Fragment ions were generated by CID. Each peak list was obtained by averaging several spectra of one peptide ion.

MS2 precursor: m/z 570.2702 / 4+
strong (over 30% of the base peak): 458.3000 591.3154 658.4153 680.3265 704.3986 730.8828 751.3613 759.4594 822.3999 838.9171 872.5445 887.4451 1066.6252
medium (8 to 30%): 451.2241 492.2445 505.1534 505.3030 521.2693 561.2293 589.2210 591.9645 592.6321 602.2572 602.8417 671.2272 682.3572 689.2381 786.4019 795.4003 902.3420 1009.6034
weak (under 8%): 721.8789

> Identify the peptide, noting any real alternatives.
1. MEEDPSEPC(cam)HGHITSLAVLR: confident

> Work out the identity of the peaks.
y7: 759.4594
y13^2: 730.8828
y6: 658.4153
y8: 872.5445
y4: 458.3000
y15^2: 838.9171
y16^2: 887.4451
y10: 1066.6252
b4: 505.1534
y14-H2O^2: 786.4019
y12^2: 682.3572
y16^3: 591.9645
int(PC(cam)HGH): 589.2210
b6: 689.2381
y14^2: 795.4003
y9^2: 505.3030
b6-H2O: 671.2272
y9: 1009.6034
y13-H2O^2: 721.8789